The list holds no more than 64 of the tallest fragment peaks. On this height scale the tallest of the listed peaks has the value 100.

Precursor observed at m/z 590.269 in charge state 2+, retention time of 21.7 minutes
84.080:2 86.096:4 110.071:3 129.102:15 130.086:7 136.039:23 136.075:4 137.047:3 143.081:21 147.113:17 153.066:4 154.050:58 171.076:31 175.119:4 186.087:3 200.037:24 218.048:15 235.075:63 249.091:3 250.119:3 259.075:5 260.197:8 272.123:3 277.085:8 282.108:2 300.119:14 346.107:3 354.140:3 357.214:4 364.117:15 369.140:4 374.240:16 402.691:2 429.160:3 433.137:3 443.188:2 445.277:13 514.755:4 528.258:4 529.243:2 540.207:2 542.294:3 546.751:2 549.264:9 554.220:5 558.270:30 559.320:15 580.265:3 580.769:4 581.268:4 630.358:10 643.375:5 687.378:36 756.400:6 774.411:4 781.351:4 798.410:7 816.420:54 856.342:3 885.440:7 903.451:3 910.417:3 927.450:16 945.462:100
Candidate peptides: no peptide assigned
Precursor neutral mass: 1178.523 Da

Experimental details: The sample originates from Prevotella intermedia ATCC 25611 = DSM 20706. Recorded for this sample: strain: ATCC 25611. Proteolysis was carried out with trypsin. Instrument | Orbitrap Fusion Lumos.